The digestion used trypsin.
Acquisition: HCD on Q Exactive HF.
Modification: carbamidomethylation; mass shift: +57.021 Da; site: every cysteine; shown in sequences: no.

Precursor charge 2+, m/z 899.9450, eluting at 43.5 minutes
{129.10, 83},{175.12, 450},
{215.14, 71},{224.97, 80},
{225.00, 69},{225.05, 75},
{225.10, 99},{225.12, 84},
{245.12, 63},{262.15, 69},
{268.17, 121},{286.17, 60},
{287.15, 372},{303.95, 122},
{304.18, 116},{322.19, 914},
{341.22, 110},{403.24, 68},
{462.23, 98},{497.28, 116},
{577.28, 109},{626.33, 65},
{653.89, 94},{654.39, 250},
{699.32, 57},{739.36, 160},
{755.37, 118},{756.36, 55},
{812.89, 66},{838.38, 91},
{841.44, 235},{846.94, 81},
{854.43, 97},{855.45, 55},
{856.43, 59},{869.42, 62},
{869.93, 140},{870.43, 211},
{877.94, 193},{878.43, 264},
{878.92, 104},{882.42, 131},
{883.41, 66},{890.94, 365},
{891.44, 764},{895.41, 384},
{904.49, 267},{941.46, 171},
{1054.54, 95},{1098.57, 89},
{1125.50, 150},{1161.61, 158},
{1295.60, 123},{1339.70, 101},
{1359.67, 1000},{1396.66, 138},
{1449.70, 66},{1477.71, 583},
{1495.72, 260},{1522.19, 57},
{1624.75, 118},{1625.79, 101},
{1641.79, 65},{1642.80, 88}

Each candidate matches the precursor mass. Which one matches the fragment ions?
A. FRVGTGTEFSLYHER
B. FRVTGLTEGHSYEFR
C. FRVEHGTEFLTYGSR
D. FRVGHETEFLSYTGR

Option B. Compare the matched b and y ions: 7 for A, 15 for B, 8 for C and 7 for D.

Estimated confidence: very strong
Marked peaks: 175.12 -> y1 | 215.14 -> internal-LT | 225.10 -> internal-HS | 287.15 -> b2-NH3 | 304.18 -> b2 | 322.19 -> y2 | 403.24 -> b3 | 739.36 -> b13(2+) | 812.89 -> b14(2+) | 838.38 -> y6 | 890.94 -> precursor-H2O(2+) | 891.44 -> precursor-NH3(2+) | 895.41 -> y7 | 904.49 -> b8 | 1098.57 -> b10 | 1125.50 -> y9 | 1295.60 -> y11 | 1396.66 -> y12 | 1477.71 -> b13 | 1495.72 -> y13